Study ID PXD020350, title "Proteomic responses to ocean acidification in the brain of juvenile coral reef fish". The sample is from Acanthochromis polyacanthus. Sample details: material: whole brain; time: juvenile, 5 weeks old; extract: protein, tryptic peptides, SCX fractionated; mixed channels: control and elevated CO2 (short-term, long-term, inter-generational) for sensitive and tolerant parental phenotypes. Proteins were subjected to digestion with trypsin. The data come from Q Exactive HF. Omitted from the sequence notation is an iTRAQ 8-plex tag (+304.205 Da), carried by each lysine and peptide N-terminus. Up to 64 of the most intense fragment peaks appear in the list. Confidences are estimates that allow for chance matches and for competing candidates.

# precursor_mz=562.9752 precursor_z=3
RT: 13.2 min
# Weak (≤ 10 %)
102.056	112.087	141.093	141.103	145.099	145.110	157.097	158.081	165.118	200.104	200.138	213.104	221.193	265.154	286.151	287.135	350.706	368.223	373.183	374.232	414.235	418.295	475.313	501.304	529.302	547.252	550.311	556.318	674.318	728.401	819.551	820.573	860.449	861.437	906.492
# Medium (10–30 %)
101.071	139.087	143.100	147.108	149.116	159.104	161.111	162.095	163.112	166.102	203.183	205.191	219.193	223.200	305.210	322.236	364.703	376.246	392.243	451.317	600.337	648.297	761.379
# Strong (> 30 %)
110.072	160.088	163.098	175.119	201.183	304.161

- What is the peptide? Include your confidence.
  1. SHAQVVLTAGN[Deamidated]ER | 0.99

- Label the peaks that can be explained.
  immonium Q = 101.071 | immonium E = 102.056 | immonium H = 110.072 | immonium R-NH3 = 112.087 | y1 = 175.119 | b2 2+ = 265.154 | y2-H2O = 286.151 | y2-NH3 = 287.135 | y2 = 304.161 | b4 2+ = 364.703 | b1 = 392.243 | b5 2+ = 414.235 | a2 = 501.304 | b2 = 529.302 | y5 = 547.252 | b3 = 600.337 | y6 = 648.297 | b4 = 728.401 | y7 = 761.379 | y8 = 860.449

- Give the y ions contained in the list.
  y1, y2, y5, y6, y7 and y8.

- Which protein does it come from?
  Fascin (A0A3Q1GQQ5), residues 259 to 271.